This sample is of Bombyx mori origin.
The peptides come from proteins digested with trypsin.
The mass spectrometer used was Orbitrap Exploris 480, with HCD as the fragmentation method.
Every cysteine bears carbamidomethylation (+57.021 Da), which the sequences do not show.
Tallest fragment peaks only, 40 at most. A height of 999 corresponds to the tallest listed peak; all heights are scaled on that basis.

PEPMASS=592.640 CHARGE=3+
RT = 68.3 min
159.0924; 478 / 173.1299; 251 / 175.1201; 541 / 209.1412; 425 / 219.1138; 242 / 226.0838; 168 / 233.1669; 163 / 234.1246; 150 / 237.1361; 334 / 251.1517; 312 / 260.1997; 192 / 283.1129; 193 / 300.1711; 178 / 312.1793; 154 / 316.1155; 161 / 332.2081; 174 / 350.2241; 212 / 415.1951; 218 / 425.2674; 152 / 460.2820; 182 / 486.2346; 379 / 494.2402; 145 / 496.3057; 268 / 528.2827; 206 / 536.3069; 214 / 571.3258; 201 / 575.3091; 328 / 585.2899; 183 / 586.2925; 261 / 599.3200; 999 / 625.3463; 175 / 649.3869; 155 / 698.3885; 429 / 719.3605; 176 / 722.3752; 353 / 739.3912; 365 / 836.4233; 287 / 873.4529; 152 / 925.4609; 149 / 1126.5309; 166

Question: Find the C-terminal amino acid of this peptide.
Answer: Residue: lysine (K).

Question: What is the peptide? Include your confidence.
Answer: KGNDALVNQNFDEAIK - 99%

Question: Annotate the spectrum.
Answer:
* 599.3200 = b6
* 698.3885 = b7
* 486.2346 = b5
* 722.3752 = y6
* 575.3091 = y5
* 836.4233 = y7
* 415.1951 = b4
* 571.3258 = a6
* 260.1997 = y2
* 460.2820 = y4
* 300.1711 = b3
* 316.1155 = int. DEA
Probable co-eluting peptide: HVIWLSNDANEAIHR, charge 3, m/z 592.31; its peaks: y1 175.1201, b2 237.1361, y2 312.1793, b3 350.2241, y3 425.2674, y4 496.3057, b4 536.3069, y5 625.3463, b5 649.3869, y6 739.3912, y8 925.4609, y10 1126.5309